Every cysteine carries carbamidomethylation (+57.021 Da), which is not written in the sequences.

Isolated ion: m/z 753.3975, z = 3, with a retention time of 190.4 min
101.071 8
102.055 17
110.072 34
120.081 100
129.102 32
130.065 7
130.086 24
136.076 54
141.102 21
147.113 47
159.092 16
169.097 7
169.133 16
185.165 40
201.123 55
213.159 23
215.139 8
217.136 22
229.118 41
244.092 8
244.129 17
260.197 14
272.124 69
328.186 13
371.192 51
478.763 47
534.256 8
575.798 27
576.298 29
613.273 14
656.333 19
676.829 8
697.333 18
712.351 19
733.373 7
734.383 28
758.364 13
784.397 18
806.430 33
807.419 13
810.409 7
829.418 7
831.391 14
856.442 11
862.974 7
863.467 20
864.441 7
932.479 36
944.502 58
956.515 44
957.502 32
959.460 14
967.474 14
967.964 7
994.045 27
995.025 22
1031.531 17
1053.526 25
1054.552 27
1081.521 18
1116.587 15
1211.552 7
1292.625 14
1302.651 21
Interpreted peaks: 147.11 = y1 | 260.20 = y2 | 956.52 = y8 | 478.76 = y8 2+ | 806.43 = y14 2+ | 862.97 = y15 2+ | 944.50 = y16 2+ | 994.05 = y17 2+ | 272.12 = b2 | 371.19 = b3 | 534.26 = b4 | 129.10 = y1-H2O | 130.09 = y1-NH3 | 1053.53 = y9-H2O | 784.40 = b14-H2O 2+ | 244.13 = a2 | 697.33 = int PGEHYI | 102.06 = Imm-E | 110.07 = Imm-H | 136.08 = Imm-Y
ID: (+43.01)-DIVYIGLRDVDPGEHYILK - very likely, 90%
PTMs: carbamylation on the N-terminus
Monoisotopic mass: 2257.1743 Da
Error: -1.6 ppm
Protein: Arginase-1 (ARG1, P05089)
Residues: 173-191
Observed mass: 2257.171 Da
Residues whose order the peaks leave open: D1-I2, G6-D11, P12-I17

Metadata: The biological material was derived from Homo sapiens. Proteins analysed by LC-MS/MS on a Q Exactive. Proteins were proteolysed with trypsin. The experiment used HCD for fragmentation.